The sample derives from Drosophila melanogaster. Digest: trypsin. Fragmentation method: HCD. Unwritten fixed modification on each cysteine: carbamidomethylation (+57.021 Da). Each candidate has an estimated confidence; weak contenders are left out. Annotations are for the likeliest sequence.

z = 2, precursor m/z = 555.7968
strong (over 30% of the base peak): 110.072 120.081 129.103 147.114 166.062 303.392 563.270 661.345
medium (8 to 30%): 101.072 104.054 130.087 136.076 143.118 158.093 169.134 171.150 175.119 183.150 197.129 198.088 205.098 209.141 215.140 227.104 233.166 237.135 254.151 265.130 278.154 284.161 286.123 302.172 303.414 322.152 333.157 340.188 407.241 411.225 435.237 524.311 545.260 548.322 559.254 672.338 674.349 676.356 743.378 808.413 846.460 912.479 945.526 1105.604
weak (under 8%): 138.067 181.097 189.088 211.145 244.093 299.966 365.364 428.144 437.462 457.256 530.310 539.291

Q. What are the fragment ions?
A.
ion	m/z
y1 +K	147.11
y2 +M	278.15
y5 +PGM	563.27
y6 +I	676.36
y8 +GL	846.46
y9 +V	945.53
b1 +(fo)-H	166.06
b2 +V	265.13
b3 +G	322.15
b4 +L	435.24
b5 +I	548.32
y1-H2O	129.10
y1-NH3	130.09
b5-H2O	530.31
a1	138.07
a2	237.14
a4	407.24
internal-PGM	286.12
imm M	104.05
imm H	110.07

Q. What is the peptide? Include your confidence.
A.
#1 (fo)-HVGLIPGMMK, probability 90%

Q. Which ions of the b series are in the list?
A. b1, b2, b3, b4 and b5.

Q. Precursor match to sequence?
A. The calculated value is m/z 555.7936, and the resulting error is +5.8 ppm.